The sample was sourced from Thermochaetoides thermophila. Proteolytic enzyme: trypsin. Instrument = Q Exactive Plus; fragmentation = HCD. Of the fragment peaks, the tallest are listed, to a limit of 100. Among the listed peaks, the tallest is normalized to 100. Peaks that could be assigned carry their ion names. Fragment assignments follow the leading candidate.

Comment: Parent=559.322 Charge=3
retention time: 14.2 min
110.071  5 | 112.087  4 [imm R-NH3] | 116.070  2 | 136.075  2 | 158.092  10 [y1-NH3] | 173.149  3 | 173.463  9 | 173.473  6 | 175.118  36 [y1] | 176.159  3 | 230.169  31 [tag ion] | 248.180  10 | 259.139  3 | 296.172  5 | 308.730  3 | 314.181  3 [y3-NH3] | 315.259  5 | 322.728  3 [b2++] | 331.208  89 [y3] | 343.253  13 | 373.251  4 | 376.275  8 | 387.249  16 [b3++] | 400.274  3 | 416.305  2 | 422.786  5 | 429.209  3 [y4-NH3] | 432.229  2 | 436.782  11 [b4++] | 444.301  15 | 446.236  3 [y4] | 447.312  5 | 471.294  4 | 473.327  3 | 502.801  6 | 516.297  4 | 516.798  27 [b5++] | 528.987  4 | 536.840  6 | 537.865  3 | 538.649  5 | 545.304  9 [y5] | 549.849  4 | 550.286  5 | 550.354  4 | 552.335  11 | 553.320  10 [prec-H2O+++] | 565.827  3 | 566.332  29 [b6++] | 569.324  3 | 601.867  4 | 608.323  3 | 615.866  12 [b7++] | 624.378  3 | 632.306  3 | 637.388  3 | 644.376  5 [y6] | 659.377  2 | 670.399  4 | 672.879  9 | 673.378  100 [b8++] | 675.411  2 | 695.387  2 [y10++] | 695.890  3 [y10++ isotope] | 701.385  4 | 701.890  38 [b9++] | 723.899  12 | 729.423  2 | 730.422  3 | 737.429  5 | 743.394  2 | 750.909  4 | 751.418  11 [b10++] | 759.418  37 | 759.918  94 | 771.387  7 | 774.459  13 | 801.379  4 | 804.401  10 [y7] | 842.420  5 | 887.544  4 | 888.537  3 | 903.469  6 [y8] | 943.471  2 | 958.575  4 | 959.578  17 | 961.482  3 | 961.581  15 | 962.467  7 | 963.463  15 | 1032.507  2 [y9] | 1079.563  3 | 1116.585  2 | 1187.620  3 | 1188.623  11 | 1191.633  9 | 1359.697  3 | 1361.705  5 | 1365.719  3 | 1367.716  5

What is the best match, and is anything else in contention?
(+229.16)-GK(+229.16)EVC(+57.02)VVDGVR
Chance of being right: 0.99

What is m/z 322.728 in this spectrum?
m/z 322.728 represents b2++, namely the first 2 residues (GK), charge 2+.